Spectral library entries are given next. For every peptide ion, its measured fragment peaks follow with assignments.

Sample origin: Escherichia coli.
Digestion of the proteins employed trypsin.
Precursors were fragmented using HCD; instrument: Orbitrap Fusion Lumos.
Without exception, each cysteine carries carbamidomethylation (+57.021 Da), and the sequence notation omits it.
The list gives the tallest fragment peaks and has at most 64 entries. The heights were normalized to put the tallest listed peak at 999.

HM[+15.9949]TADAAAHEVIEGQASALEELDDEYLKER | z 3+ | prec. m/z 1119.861
175.119	136 (y1)
178.287	949
242.187	133 (internal LK)
285.102	347 (b2)
432.257	101 (y3)
526.218	262 (b10²⁺)
572.215	213 (b5)
575.753	458 (b11²⁺)
632.293	180 (b12²⁺)
696.816	260 (b13²⁺)
708.406	114 (y5)
714.288	109 (b7)
725.326	102 (b14²⁺)
733.841	188
785.325	169 (b8)
789.355	347 (b15²⁺)
792.878	98
824.875	440 (b16²⁺)
837.448	317 (y6)
859.384	141 (b17-H2O²⁺)
871.909	128
894.903	466 (b18-H2O²⁺)
903.910	113 (b18²⁺)
922.383	123 (b9)
952.475	235 (y7)
960.450	197 (b19²⁺)
983.476	209 (y17²⁺)
1024.975	144 (b20²⁺)
1051.425	119 (b10)
1067.501	328 (y8)
1074.173	305 (y29³⁺)
1079.211	145
1086.849	102
1089.486	107 (b21²⁺)
1089.994	251 (b21²⁺+i)
1092.856	132
1098.525	999 (p-CH4SO³⁺)
1111.522	100
1113.854	515 (p-H2O³⁺)
1140.579	234
1149.098	116
1180.585	250 (y9)
1199.584	128 (b12-CH4SO)
1203.545	220 (b23²⁺)
1253.267	99
1261.565	112
1263.581	176 (b12)
1287.121	135 (y22²⁺)
1309.630	322 (y10)
1358.668	128
1392.627	141 (b13)
1393.678	220 (y25²⁺)
1438.670	523 (y11)
1487.211	185
1529.227	112
1537.235	323 (y28²⁺)
1537.739	751 (y28²⁺+i)
1551.757	391 (y12)
1611.756	168
1622.795	256 (y13)
1709.825	305 (y14)
1780.859	245 (y15)
1908.927	99 (y16)
1965.947	138 (y17)
Conf.: 99%

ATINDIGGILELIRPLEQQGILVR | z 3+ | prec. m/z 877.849
175.120	40 (y1)
178.287	472
183.150	76
242.187	37
268.166	92 (b3-H2O)
343.162	93 (internal IND)
361.217	32
400.220	31 (b4)
410.241	38
428.251	42
441.199	44
475.227	33
497.237	39 (b5-H2O)
515.247	87 (b5)
610.322	54 (b6-H2O)
619.309	47
627.871	86
628.331	67 (b6)
628.374	95
654.893	82 (y11²⁺)
711.434	41 (y12²⁺)
712.975	31
714.380	39
728.397	35
767.976	37 (y13²⁺)
768.480	62 (y13²⁺+i)
785.444	40
816.165	30
820.484	34 (y22³⁺)
820.820	120
832.499	92 (y14²⁺)
843.425	33
869.441	38
871.846	41 (p-H2O³⁺)
872.106	53
872.174	95 (p-NH3³⁺)
889.041	157 (y15²⁺)
894.776	47
906.034	118
945.583	67 (y16²⁺)
964.460	34
965.493	40
970.397	34
974.094	207 (y17²⁺)
1002.204	34
1002.605	999 (y18²⁺)
1019.540	31
1055.699	31
1059.146	270 (y19²⁺)
1068.459	67
1077.466	49
1088.220	41
1103.089	34
1116.659	200 (y20²⁺)
1126.499	31
1160.524	47
1173.681	338 (y21²⁺)
1179.165	31
1213.562	260
1230.224	81 (y22²⁺)
1231.228	116
1254.730	51
1262.592	30
1445.692	33
Conf.: 99%

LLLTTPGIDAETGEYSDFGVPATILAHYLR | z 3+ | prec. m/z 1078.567
175.119	25 (y1)
178.288	243
199.181	143 (a2)
215.140	33 (internal LT)
227.176	247 (b2)
280.167	31
298.177	67 (internal LTT-H2O)
310.214	42 (internal LLT-H2O)
316.188	27 (internal LTT)
328.224	31 (internal LLT)
340.261	78 (b3)
383.194	40 (internal PGID)
393.251	40
411.262	79
423.298	54 (b4-H2O)
429.272	41 (internal LLTT)
441.309	79 (b4)
451.269	28 (y3)
506.336	71
514.362	26 (a5)
524.346	197 (b5-H2O)
542.357	106 (b5)
577.840	192 (y10²⁺)
588.328	50 (y4)
600.812	117
659.365	37 (y5)
772.449	74 (y6)
870.387	35
885.534	26 (y7)
898.117	104
931.800	47
966.151	32
986.582	40 (y8)
1003.177	82 (y28³⁺)
1005.531	30
1016.991	25
1033.452	24
1057.620	24 (y9)
1066.558	60
1072.564	62 (p-H2O³⁺)
1154.672	748 (y10)
1156.079	51
1200.615	365
1213.092	60 (y22²⁺)
1213.592	106 (y22²⁺+i)
1235.514	44
1269.630	24 (y23²⁺)
1298.645	53
1299.683	26
1310.762	90 (y12)
1315.628	36
1337.666	29 (y25-H2O²⁺)
1338.166	59 (y25-NH3²⁺)
1346.671	999 (y25²⁺)
1397.195	139 (y26²⁺)
1397.696	272 (y26²⁺+i)
1439.599	28
1447.720	171 (y27²⁺)
1457.833	60 (y13)
1504.260	93 (y28²⁺)
1538.670	62
1572.860	29 (y14)
1659.893	48 (y15)
1823.961	26
Conf.: 99%